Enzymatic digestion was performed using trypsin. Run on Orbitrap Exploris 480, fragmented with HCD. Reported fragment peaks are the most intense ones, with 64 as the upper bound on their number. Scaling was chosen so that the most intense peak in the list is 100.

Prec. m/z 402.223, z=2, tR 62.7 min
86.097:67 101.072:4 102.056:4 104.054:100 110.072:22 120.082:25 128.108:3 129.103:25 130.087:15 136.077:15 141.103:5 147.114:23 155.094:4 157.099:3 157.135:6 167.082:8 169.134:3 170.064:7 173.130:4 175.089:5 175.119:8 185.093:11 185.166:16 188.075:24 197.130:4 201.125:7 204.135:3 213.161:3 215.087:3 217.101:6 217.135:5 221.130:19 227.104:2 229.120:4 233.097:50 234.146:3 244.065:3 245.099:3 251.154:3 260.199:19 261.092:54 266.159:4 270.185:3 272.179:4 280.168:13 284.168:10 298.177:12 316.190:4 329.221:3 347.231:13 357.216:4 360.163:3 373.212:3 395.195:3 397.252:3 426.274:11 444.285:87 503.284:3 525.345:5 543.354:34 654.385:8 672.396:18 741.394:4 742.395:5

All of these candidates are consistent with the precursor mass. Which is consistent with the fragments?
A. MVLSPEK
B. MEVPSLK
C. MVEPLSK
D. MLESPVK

The answer is B. Matched fragment ions of the b and y series: 3 for A, 9 for B, 6 for C and 2 for D.

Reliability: confident
Fragment annotation:
86.097	imm. L/I
102.056	imm. E
104.054	imm. M
129.103	y1-H2O
130.087	y1-NH3
147.114	y1
157.099	int(PS-CO)
167.082	int(PS-H2O)
169.134	int(VP-CO)
173.130	int(SL-CO)
185.093	int(PS)
197.130	int(VP)
201.125	int(SL)
229.120	int(EV)
233.097	a2
260.199	y2
261.092	b2
272.179	y5 2+
280.168	int(PSL-H2O)
298.177	int(PSL)
329.221	y3-H2O
347.231	y3
360.163	b3
426.274	y4-H2O
444.285	y4
525.345	y5-H2O
543.354	y5
654.385	y6-H2O
672.396	y6